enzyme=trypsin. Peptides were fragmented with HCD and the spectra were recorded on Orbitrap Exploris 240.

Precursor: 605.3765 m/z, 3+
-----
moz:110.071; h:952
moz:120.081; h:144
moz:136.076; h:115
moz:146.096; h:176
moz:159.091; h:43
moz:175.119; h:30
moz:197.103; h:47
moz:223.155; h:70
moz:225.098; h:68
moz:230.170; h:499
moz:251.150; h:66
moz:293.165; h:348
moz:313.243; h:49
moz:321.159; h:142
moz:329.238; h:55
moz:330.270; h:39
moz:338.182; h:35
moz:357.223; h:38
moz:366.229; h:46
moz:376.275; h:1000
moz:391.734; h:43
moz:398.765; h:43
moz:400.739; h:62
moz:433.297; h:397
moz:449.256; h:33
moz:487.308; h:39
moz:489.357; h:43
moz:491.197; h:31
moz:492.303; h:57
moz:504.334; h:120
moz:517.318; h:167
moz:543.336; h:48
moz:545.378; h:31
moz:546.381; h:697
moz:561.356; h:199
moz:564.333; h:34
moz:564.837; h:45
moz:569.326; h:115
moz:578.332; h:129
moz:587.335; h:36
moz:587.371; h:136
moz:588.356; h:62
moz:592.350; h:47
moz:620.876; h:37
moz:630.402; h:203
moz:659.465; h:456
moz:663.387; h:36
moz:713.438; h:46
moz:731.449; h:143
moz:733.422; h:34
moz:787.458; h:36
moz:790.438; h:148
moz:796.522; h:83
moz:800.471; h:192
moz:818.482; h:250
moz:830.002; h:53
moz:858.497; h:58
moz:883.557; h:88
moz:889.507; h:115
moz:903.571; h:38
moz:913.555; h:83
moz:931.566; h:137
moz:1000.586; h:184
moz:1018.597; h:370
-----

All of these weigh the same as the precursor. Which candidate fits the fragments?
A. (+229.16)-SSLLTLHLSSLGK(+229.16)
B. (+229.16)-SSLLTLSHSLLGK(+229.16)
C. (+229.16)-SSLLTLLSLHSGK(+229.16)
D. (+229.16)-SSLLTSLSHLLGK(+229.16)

D, which is (+229.16)-SSLLTSLSHLLGK(+229.16). The matched b and y ions number 6 for A, 10 for B, 5 for C and 14 for D.

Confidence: near certain
Labelled peaks: 110.071 imm(H) | 197.103 SH-CO internal | 223.155 HL-CO internal | 225.098 SH internal | 230.170 intact tag | 251.150 HL internal | 338.182 LSH internal | 376.275 y1 | 398.765 y5^2+ | 433.297 y2 | 517.318 b3 | 546.381 y3 | 569.326 b9-H2O^2+ | 578.332 b9^2+ | 630.402 b4 | 659.465 y4 | 713.438 b5-H2O | 731.449 b5 | 796.522 y5 | 800.471 b6-H2O | 818.482 b6 | 883.557 y6 | 903.571 a7 | 913.555 b7-H2O | 931.566 b7 | 1000.586 b8-H2O | 1018.597 b8